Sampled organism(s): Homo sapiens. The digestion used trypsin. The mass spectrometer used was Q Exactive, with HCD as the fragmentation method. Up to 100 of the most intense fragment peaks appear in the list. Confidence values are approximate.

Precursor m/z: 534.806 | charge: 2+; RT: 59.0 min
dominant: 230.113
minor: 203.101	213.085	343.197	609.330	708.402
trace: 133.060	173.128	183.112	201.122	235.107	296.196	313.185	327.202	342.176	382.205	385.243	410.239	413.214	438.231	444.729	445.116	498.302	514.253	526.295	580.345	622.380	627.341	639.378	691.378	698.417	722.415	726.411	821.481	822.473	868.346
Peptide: VTIAQGGVLPN (almost certain)
Molecular formula: C47H81N13O15
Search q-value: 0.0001
Explained peaks: 133.060 [y1], 173.128 [a2], 183.112 [b2-H2O], 201.122 [b2], 213.085 [y2-NH3], 230.113 [y2], 296.196 [b3-H2O], 313.185 [IAQ internal], 327.202 [GGVL internal], 342.176 [QGGV internal], 343.197 [y3], 385.243 [b4], 526.295 [parent-NH3++], 609.330 [b7-H2O], 627.341 [b7], 698.417 [a8], 708.402 [b8-H2O], 726.411 [b8], 821.481 [b9-H2O], 822.473 [b9-NH3]